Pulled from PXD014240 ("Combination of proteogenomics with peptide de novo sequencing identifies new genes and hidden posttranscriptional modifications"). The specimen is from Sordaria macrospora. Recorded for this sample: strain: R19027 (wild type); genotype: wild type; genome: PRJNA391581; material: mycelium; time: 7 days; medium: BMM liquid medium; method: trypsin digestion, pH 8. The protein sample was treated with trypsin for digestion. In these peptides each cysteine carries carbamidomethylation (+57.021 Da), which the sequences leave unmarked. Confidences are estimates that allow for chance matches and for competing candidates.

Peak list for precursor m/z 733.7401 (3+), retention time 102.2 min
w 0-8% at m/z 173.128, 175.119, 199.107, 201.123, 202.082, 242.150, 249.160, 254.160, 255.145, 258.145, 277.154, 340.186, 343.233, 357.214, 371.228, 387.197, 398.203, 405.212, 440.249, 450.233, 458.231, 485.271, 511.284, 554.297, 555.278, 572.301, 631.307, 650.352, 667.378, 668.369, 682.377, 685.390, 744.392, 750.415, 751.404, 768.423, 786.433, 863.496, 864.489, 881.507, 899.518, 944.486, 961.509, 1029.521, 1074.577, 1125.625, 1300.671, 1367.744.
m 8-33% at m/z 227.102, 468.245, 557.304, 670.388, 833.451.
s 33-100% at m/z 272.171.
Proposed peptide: SLGISNITLPELQYLVADPR
Assignment confidence: 99%
Calculated monoisotopic mass: 2198.1947 Da; Error: +1.7 ppm; Bond coverage: 16 of 19; Protein match: NADP-dependent oxidoreductase domain-containing protein (SMACR_02410, A0A8S8ZJG0); Residues: 431-450; Taxon: Sordaria macrospora; Measured neutral mass: 2198.198 Da; Residues whose order the peaks leave open: S1-L2, S5-N6, P10-E11
Marked peaks:
m/z 175.119: y1
m/z 272.171: y2
m/z 387.197: y3
m/z 458.231: y4
m/z 557.304: y5
m/z 670.388: y6
m/z 833.451: y7
m/z 961.509: y8
m/z 1300.671: y11
m/z 201.123: b2
m/z 258.145: b3
m/z 371.228: b4
m/z 572.301: b6
m/z 685.390: b7
m/z 786.433: b8
m/z 899.518: b9
m/z 1125.625: b11
m/z 254.160: y2-H2O
m/z 255.145: y2-NH3
m/z 944.486: y8-NH3
m/z 440.249: b5-H2O
m/z 554.297: b6-H2O
m/z 555.278: b6-NH3
m/z 667.378: b7-H2O
m/z 668.369: b7-NH3
m/z 768.423: b8-H2O
m/z 881.507: b9-H2O
m/z 173.128: a2
m/z 343.233: a4
m/z 199.107: internal PE-CO
m/z 202.082: internal SN
m/z 227.102: internal PE
m/z 242.150: internal LQ
m/z 249.160: internal YL-CO
m/z 277.154: internal YL
m/z 340.186: internal LPE
m/z 405.212: internal LQY
m/z 468.245: internal PELQ
m/z 631.307: internal PELQY
m/z 744.392: internal PELQYL